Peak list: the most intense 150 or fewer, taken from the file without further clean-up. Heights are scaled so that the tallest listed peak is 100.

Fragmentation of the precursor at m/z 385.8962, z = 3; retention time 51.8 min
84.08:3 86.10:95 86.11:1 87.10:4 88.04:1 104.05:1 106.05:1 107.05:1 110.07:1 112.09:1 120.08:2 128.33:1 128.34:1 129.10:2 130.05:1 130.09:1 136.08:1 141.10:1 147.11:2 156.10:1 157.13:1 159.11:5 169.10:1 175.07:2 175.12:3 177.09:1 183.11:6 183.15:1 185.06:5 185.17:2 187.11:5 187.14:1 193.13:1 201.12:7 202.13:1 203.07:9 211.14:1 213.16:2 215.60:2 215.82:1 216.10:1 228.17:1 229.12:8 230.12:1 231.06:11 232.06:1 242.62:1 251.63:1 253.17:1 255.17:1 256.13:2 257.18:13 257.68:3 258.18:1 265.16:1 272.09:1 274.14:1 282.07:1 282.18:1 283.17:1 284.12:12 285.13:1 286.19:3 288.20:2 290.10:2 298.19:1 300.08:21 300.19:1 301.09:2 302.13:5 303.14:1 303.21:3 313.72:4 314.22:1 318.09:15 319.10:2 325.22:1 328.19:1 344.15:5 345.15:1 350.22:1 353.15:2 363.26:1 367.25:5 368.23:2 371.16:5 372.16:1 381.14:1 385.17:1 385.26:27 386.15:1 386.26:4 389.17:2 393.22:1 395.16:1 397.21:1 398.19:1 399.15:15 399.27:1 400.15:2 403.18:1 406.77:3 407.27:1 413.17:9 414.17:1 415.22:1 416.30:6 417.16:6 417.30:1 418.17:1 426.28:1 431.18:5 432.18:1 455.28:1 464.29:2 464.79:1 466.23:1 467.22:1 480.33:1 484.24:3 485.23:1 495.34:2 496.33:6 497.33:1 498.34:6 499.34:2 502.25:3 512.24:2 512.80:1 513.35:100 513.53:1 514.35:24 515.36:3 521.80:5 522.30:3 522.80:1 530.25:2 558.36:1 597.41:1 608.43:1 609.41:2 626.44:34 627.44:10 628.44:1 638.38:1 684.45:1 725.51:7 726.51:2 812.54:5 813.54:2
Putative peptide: LDDSVLPLRK
Chance of being right: 0.99
Modified residues: none | Chemical formula: C51H90N14O16 | Backbone bonds with an ion: 9 of 9 | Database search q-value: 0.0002 | From protein: Peptidase family M49 (PBR_0117, D8DXT4) | Position in protein: 126-135 | Taxon: Segatella baroniae | Measured neutral mass: 1154.667 Da
Peak identities: [(84.08, "K-NH3 immonium"), (86.10, "L/I immonium"), (87.10, "L/I immonium iso1"), (88.04, "D immonium"), (112.09, "R-NH3 immonium"), (129.10, "y1-H2O"), (130.09, "y1-NH3"), (147.11, "y1"), (159.11, "SV-CO internal"), (169.10, "SV-H2O internal"), (175.07, "DS-CO internal"), (183.15, "LP-CO internal"), (185.06, "DS-H2O internal"), (185.17, "VL-CO internal"), (187.11, "SV internal"), (201.12, "a2"), (202.13, "a2 iso1"), (203.07, "DS internal"), (211.14, "LP internal"), (213.16, "VL internal"), (229.12, "b2"), (230.12, "b2 iso1"), (231.06, "DD internal"), (232.06, "DD internal iso1"), (257.18, "y4++"), (257.68, "y4++ iso1"), (258.18, "y4++ iso2"), (282.18, "SVL-H2O internal"), (284.12, "DSV-H2O internal"), (285.13, "DSV-H2O internal iso1"), (286.19, "y2-NH3"), (300.08, "DDS-H2O internal"), (300.19, "SVL internal"), (301.09, "DDS-H2O internal iso1"), (302.13, "DSV internal"), (303.14, "DSV internal iso1"), (303.21, "y2"), (313.72, "y5++"), (314.22, "y5++ iso1"), (318.09, "DDS internal"), (319.10, "DDS internal iso1"), (344.15, "b3"), (345.15, "b3 iso1"), (363.26, "y6++"), (367.25, "PLR internal"), (399.27, "y3-NH3"), (403.18, "a4"), (406.77, "y7++"), (407.27, "y7++ iso1"), (413.17, "b4-H2O"), (414.17, "b4-H2O iso1"), (415.22, "DSVL internal"), (416.30, "y3"), (417.16, "DDSV internal"), (418.17, "DDSV internal iso1"), (431.18, "b4"), (432.18, "b4 iso1"), (455.28, "y8-H2O++"), (464.29, "y8++"), (464.79, "y8++ iso1"), (480.33, "LPLR internal"), (495.34, "y4-H2O"), (496.33, "y4-NH3"), (497.33, "y4-NH3 iso1"), (502.25, "a5"), (512.24, "b5-H2O"), (512.80, "y9-H2O++"), (513.35, "y4"), (514.35, "y4 iso1"), (515.36, "y4 iso2"), (521.80, "y9++"), (522.30, "y9++ iso1"), (522.80, "y9++ iso2"), (530.25, "b5"), (609.41, "y5-NH3"), (626.44, "y5"), (627.44, "y5 iso1"), (628.44, "y5 iso2"), (725.51, "y6"), (726.51, "y6 iso1"), (812.54, "y7"), (813.54, "y7 iso1")]

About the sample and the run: The sample comes from Segatella baroniae B14. Recorded for this sample: strain: B14; material: cells; medium: M2-B. Protease for the digest: trypsin. Mass spectrometer Q Exactive HF, fragmentation HCD.